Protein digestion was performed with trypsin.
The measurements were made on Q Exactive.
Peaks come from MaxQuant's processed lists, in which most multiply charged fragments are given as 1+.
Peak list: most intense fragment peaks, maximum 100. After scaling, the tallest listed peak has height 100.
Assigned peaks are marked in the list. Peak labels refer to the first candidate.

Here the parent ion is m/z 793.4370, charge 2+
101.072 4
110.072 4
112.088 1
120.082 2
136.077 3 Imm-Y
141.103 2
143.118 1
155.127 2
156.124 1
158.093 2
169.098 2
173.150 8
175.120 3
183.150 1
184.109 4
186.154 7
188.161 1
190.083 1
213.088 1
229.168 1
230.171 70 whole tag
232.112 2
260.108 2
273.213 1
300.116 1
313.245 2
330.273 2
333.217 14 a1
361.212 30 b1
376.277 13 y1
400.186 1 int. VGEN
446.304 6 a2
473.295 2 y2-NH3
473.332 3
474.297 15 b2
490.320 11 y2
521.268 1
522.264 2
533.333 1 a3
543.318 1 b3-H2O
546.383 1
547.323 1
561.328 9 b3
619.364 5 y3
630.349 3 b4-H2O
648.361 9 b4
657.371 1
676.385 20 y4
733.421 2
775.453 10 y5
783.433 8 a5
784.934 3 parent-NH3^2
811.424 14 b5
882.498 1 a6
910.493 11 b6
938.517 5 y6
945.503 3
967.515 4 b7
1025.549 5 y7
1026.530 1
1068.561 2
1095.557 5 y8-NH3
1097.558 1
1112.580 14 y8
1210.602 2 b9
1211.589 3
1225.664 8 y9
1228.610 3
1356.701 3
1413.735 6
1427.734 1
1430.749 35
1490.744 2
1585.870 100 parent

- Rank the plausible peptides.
    [+229.1629]-MISSYVGENK[+229.1629], firm, 99%

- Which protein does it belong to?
  CoA transferase subunit A (H16_A1331, Q0KC00), residues 74 to 83.